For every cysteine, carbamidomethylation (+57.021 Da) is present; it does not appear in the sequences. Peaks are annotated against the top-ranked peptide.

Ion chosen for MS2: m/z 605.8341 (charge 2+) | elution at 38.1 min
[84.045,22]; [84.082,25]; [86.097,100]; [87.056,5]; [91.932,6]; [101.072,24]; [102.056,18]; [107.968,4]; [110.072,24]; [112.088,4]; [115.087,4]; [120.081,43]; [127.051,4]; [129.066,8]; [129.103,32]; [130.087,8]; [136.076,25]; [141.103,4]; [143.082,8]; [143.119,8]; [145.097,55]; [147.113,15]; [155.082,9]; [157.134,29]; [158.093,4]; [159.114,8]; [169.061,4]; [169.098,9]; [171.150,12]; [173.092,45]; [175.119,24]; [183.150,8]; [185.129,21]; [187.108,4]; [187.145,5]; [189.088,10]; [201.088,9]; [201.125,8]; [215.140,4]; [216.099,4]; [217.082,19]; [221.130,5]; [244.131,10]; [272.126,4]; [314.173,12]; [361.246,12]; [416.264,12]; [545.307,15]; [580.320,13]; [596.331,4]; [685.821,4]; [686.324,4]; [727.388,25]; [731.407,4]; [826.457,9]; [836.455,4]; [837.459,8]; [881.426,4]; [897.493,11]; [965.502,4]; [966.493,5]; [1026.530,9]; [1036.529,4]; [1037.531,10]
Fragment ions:
84.05  imm. E-H2O
84.08  imm. K-NH3
86.10  imm. L/I
102.06  imm. E
112.09  imm. R-NH3
120.08  imm. F
136.08  imm. Y
157.13  a2
158.09  y1-NH3
175.12  y1
185.13  b2
314.17  b3
580.32  y5
727.39  y6
826.46  y7
897.49  y8
1026.53  y9
Candidate peptides:
  ALEAVFGKYGR, 99%
Modified residues: none; Chemical formula: C56H87N15O15; Share of listed intensity explained: 45%; Bonds covered: 6 of 10; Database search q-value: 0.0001; Protein: RNA-binding motif protein, X chromosome (RBMX, P38159); Location: 23-33; Species: Homo sapiens; Precursor neutral mass: 1209.654 Da; Residues whose order the peaks leave open: A1-L2, G7-G10

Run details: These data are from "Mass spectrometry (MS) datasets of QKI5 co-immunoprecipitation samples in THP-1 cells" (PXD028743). Taxon: Homo sapiens. Co-immunoprecipitation of the RNA-binding protein QKI5 from nuclear lysates of THP-1 monocytic leukemia cells, followed by LC-MS/MS, to identify QKI5-interacting proteins. QKI5 pull-downs are compared with an IgG control pull-down. Sample conditions: strain: THP-1; material: nuclear lysate; treatment: anti-QKI5 immunoprecipitation. Proteins were subjected to digestion with trypsin. Fragmentation by HCD; spectra measured on Q Exactive.